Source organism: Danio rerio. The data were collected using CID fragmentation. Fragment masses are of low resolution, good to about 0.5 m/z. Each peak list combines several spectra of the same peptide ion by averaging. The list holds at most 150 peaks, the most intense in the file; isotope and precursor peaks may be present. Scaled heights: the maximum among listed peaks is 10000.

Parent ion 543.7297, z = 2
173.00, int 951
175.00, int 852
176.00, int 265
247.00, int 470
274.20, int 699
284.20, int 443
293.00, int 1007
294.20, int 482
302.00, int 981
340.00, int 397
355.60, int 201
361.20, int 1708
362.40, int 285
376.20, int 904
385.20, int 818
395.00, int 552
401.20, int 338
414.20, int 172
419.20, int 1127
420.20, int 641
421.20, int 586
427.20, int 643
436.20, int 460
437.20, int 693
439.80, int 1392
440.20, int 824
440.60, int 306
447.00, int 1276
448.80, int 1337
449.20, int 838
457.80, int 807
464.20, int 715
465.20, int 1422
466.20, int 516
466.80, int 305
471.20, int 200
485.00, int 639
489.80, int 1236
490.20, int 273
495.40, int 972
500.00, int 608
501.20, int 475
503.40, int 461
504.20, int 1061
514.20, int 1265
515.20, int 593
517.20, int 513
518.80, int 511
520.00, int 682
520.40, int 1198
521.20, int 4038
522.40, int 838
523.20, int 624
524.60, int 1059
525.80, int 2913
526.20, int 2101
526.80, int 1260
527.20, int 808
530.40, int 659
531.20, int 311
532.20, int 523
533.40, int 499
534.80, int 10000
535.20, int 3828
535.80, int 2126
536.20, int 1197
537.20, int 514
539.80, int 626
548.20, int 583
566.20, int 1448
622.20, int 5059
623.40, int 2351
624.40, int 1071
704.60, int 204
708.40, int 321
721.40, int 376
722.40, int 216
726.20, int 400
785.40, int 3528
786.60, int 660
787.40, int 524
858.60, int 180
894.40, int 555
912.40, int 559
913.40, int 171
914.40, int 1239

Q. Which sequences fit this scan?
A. GDEYTC(+57.02)SVR (99%)

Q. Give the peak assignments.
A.
175.00  y1
274.20  y2
361.20  y3
521.20  y4
622.20  y5
785.40  y6
914.40  y7
457.80  y7 2+
173.00  b2
302.00  b3
465.20  b4
566.20  b5
726.20  b6
912.40  b8
504.20  y4-NH3
548.20  b5-H2O
894.40  b8-H2O
437.20  a4
534.80  p-H2O 2+
362.40  y3 iso1
466.20  b4 iso1
786.60  y6 iso1
913.40  b8 iso1

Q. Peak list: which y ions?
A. y1, y2, y3, y4, y5, y6 and y7.